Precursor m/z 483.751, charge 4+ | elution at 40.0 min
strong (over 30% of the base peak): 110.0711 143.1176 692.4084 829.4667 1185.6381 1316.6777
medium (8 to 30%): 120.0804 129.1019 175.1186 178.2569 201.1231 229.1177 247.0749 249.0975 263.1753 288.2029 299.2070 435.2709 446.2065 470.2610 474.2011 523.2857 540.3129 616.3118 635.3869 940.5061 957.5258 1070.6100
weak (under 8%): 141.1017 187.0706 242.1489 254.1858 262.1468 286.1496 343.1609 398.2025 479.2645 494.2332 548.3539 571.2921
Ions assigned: 175.1186: y1 +R, 288.2029: y2 +L, 435.2709: y3 +F, 548.3539: y4 +L, 635.3869: y5 +S, 692.4084: y6 +G, 829.4667: y7 +H, 957.5258: y8 +Q, 479.2645: y8 2+, 1070.6100: y9 +L, 1185.6381: y10 +D, 1316.6777: y11 +M, 299.2070: b2 +LK[Carbamidomethyl], 616.3118: b5 +GEM, 940.5061: y8-NH3, 470.2610: y8-H2O 2+, 141.1017: b2-H2O 2+, 187.0706: internal-GE, 201.1231: internal-SL, 229.1177: internal-DL, 242.1489: internal-LQ, 247.0749: internal-MD, 494.2332: internal-DLQH, 110.0711: immonium H, 120.0804: immonium F
Call: LK[Carbamidomethyl]GEMMDLQHGSLFLR
How sure: 0.35
Also possible: [Carbamidomethyl]-LKGEMMDLQHGSLFLR, 0.20; LKGE[Carbamidomethyl]MMDLQHGSLFLR, 0.10; anything else, 0.35
Localization is not certain.
Observed mass: 1930.975 Da

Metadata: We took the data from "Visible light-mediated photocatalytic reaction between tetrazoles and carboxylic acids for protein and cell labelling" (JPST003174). Sample details: material: aldolase protein. Digest: trypsin. Fragmented by HCD.